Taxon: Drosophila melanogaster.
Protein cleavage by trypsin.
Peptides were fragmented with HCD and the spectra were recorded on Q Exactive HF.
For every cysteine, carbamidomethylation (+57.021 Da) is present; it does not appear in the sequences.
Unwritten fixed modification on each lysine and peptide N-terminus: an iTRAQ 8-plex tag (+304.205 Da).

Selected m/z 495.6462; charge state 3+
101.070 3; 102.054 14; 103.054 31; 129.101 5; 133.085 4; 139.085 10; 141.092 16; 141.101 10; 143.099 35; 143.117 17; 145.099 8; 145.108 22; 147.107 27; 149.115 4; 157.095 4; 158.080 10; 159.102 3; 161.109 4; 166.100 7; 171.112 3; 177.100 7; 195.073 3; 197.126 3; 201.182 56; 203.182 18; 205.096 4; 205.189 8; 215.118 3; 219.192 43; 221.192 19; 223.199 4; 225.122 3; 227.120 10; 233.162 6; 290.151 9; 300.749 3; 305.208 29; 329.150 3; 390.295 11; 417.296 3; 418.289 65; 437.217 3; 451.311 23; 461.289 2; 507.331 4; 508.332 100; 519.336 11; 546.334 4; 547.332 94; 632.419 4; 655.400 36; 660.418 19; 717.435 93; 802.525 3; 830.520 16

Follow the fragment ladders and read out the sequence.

In neutral form, the 3+ precursor at m/z 495.6462 has a mass of 1483.917 Da.

y series | from C-terminus | start H2O + H+ (19.018):
y1 451.311: +432.293 = K(+304.21)
y2 508.332: +57.021 = G
y3 655.400: +147.068 = F
MH+ exceeds the last y ion by 829.52, corresponding to a gap, left open

b ions read from the N-terminal end; the starting point is a proton (1.007):
b1 418.289: +417.282 = L/I with the terminal +304.21
b2 547.332: +129.043 = E
b3 660.418: +113.086 = L/I
b4 717.435: +57.017 = G
b5 830.520: +113.085 = L/I
The last b ion falls 636.39 short of MH+ minus water, which corresponds to a gap, left open

The peptide IEIGLFGK is the match, with a theoretical mass of 1483.922 Da. The ladders do not distinguish L from I.

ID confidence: secure, 99%
Identified fragments:
- E immonium, 102.054
- int. IG-CO, 143.117
- int. IG, 171.112
- int. FG-CO, 177.100
- int. FG, 205.096
- whole tag, 305.208
- a1, 390.295
- b1, 418.289
- y1, 451.311
- y6-NH3++, 461.289
- y2, 508.332
- a2, 519.336
- b2, 547.332
- a3, 632.419
- y3, 655.400
- b3, 660.418
- b4, 717.435
- a5, 802.525
- b5, 830.520